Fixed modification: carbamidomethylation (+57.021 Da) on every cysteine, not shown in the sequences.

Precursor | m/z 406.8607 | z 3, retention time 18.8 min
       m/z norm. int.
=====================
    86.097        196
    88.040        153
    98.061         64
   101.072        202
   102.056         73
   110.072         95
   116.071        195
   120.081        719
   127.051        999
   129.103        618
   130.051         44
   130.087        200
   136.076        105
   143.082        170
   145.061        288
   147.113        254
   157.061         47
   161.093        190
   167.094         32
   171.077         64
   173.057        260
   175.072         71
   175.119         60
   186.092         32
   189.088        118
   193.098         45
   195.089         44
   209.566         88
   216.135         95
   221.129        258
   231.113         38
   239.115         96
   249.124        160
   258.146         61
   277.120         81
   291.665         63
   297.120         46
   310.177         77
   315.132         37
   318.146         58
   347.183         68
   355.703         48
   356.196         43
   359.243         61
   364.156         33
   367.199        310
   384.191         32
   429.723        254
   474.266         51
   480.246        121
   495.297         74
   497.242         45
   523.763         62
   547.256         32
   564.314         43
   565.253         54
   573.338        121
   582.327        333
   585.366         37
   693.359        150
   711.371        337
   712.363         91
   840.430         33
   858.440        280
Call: GDSTFESKGYK
P(correct): 99%
Chemical formula: C53H79N13O20 | Monoisotopic mass: 1217.5564 Da | Precursor error: +3.1 ppm | Matched intensity: 64% | Observed mass: 1217.560 Da | Order not shown by the fragments: G1-D2
Marked peaks: 147.113 = y1, 310.177 = y2, 367.199 = y3, 495.297 = y4, 582.327 = y5, 291.665 = y5²⁺, 711.371 = y6, 858.440 = y7, 429.723 = y7²⁺, 480.246 = y8²⁺, 523.763 = y9²⁺, 173.057 = b2, 129.103 = y1-H2O, 130.087 = y1-NH3, 564.314 = y5-H2O, 693.359 = y6-H2O, 347.183 = y6-H2O²⁺, 840.430 = y7-H2O, 145.061 = a2, 161.093 = internal-ST-CO, 171.077 = internal-ST-H2O, 189.088 = internal-ST, 216.135 = internal-SK, 221.129 = internal-TF-CO, 231.113 = internal-TF-H2O, 249.124 = internal-TF, 277.120 = internal-FE, 88.040 = immonium D, 102.056 = immonium E, 120.081 = immonium F, 136.076 = immonium Y

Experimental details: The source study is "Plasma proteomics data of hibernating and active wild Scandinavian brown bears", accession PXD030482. Origin (species): Ursus arctos arctos. Sample details: material: blood plasma (EDTA); extract: 50K MWCO filter permeate. Cleavage enzyme: trypsin. Fragmentation by HCD; spectra measured on Q Exactive HF.